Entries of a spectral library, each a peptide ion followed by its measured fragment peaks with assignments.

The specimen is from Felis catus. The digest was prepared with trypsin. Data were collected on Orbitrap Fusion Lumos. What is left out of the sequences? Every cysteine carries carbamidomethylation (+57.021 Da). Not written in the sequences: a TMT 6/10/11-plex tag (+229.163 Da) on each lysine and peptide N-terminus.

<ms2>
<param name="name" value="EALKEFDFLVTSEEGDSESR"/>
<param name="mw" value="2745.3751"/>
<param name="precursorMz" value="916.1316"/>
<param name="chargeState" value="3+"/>
<masses>646.3689 1119.5782 719.9039 230.1699 776.4456 110.0710 975.5173 1295.1317 1088.5973 1096.4384 910.4655 262.1509 478.2255 676.3850 488.2582 1195.5048 515.3224 876.4395 654.8471 1189.6406 175.1187 663.8553 789.4705 280.1656 120.0805 1455.6542 825.9792 793.3989 1103.5833 1231.6455 1171.6249 376.2760 830.4322 650.2729 705.9030 430.2484 995.3889 918.5132 136.0755 779.3224 487.2719 1075.5935 359.2125 713.3851 547.3429 560.2919 448.2755 158.0923 649.8506 984.5320 543.3345 634.3399 1218.6515 329.2378 1102.5466 607.3444 239.1134 431.1859 292.9529 620.0032 217.0796 183.1489 136.4383 213.3120</masses>
<heights>999 582 387 383 376 290 267 239 232 230 218 209 208 203 185 184 173 171 161 159 144 144 144 141 141 139 139 138 133 128 127 123 117 115 112 106 106 105 102 102 101 100 99 95 93 87 86 86 83 83 81 80 76 76 73 67 66 65 63 61 54 51 50 47</heights>
<assignment>"b7 2+" "" "b8 2+" "intact tag" "b9 2+" "" "" "" "" "y10" "precursor-NH3 3+" "y2" "y4" "" "" "y11" "b5 2+" "" "" "" "y1" "" "" "" "Imm-F" "y13" "b10 2+" "" "" "" "" "" "" "y6" "" "b2" "y9" "" "" "y7" "" "" "b1" "" "" "" "" "y1-NH3" "" "b13 2+" "b3" "" "" "" "" "" "" "" "" "" "int. SE" "" "" ""</assignment>
</ms2>
Match confidence: 99%